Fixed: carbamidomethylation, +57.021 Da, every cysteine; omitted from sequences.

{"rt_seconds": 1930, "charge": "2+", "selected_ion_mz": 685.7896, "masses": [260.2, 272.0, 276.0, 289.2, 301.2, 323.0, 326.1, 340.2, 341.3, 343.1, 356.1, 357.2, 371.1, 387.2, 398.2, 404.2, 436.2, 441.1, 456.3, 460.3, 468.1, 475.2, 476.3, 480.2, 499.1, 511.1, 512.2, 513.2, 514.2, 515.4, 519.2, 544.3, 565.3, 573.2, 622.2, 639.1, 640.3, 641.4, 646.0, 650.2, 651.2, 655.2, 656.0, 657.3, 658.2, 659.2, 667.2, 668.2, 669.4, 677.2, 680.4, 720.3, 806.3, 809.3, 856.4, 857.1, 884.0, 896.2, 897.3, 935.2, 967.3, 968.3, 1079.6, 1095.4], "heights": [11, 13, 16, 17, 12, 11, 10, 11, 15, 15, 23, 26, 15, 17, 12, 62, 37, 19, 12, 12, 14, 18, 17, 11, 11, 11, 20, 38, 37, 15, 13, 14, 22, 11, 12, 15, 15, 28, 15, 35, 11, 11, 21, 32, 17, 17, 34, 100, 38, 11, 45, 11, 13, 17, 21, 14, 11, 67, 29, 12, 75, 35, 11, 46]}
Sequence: M[+15.9949]QQASEDEFNR
Chance of being right: 0.99
Lower-ranked matches: none found
PTMs: oxidation on M1 | Monoisotopic mass: 1369.5568 Da | Error: +5.7 ppm | Share of listed intensity explained: 39% | Backbone bonds with an ion: 8 of 10 | Protein match: 2-octaprenylphenol hydroxylase (ubiI, P25535) | Residues: 237-247 | Taxon: Escherichia coli | Residues the ladder does not order: M1-Q2, N10-R11
Explained peaks:
* 272.0 = y2-17
* 276.0 = b2
* 289.2 = y2
* 387.2 = b3-17
* 404.2 = b3
* 436.2 = y3
* 475.2 = b4
* 544.3 = b5-18
* 565.3 = y4
* 680.4 = y5
* 806.3 = b7
* 809.3 = y6
* 896.2 = y7
* 897.3 = y7 M+1
* 935.2 = b8
* 967.3 = y8
* 968.3 = y8 M+1
* 1095.4 = y9

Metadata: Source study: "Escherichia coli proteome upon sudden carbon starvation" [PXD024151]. Taxon: Escherichia coli. The study compares the proteome of Escherichia coli in exponential growth in LB with cells that were suddenly shifted to carbon-free M9 salts for 4 hours. Each condition has two biological replicates, analysed label-free. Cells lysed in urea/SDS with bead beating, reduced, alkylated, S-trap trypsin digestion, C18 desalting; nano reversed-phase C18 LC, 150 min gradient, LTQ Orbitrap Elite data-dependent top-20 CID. Recorded for this sample: material: cells. Cleaved with trypsin. Acquisition details: instrument LTQ Orbitrap Elite, fragmentation CID. Fragment tolerance: 0.5 m/z.